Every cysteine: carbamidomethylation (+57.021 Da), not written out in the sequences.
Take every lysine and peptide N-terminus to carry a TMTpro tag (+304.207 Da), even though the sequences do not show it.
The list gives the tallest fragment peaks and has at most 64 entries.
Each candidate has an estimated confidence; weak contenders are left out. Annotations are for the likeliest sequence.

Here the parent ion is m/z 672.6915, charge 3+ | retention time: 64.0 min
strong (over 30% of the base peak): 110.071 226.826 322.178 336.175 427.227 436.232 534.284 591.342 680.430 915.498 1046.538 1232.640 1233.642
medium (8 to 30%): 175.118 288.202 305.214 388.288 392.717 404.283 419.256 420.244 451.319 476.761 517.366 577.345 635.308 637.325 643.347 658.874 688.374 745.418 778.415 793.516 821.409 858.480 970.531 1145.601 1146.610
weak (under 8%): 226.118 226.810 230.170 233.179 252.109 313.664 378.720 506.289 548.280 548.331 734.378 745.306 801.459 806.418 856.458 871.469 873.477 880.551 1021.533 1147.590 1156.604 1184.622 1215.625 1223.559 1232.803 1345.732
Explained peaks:
175.118 → y1 +R
688.374 → y6
801.459 → y7 +I
858.480 → y8 +G
915.498 → y9 +G
1046.538 → y10 +M
1145.601 → y11 +V
1232.640 → y12 +S
1345.732 → y13 +I
420.244 → b1 +D
534.284 → b2 +N
336.175 → b3²⁺ +H
392.717 → b4²⁺ +I
871.469 → b5 +S
436.232 → b5²⁺
970.531 → b6 +V
1215.625 → b9 +MGG
427.227 → b5-H2O²⁺
476.761 → b6-H2O²⁺
506.289 → a2
643.347 → a3
252.109 → int NH
110.071 → imm. H
305.214 → tag ion
1146.610 → y11+i
1233.642 → y12+i
Best hit: DNHISVMGGITNAINR
How sure: 0.99
PTMs: only the fixed ones
Monoisotopic mass: 2015.0543 Da
Share of listed intensity explained: 61%
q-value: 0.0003
From protein: Probable nicotinate-nucleotide pyrophosphorylase [carboxylating] (nadC, Q6MJL3)
Location: 162-177
Neutral mass: 2015.053 Da

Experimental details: The sample derives from Bdellovibrio bacteriovorus HD100. The sample: strain: HD100 and K-12 MG1655; material: cell pellet; genotype: wild type; medium: Ca/HEPES buffer. Proteins were cut into peptides with trypsin. Mass spectrometer: Orbitrap Fusion Lumos.